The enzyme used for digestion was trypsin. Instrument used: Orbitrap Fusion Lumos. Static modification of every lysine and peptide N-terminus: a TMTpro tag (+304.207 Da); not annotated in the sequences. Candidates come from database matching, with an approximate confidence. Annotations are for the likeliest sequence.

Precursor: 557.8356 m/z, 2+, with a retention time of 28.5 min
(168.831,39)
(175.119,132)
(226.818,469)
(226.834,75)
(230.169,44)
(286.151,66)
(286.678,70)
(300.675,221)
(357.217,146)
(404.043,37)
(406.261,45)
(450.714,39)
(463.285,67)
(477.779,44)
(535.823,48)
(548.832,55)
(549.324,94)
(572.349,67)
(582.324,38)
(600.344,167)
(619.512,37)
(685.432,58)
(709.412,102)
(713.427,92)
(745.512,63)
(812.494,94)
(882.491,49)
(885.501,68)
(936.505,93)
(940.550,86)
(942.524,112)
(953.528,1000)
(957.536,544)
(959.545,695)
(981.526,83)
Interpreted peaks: 600.34 b3 | 357.22 b4++ | 175.12 y1 | 709.41 y6 | 812.49 b5 | 549.32 precursor-NH3++ | 713.43 b4 | 940.55 b6 | 572.35 a3 | 463.29 b2 | 286.15 y2-NH3 | 685.43 a4 | 548.83 precursor-H2O++ | 406.26 b1
Possible peptides:
#1 TGHLVQR (98%)
Monoisotopic mass: 1113.6579 Da | Bond coverage: 6 of 6 | Neutral mass: 1113.657 Da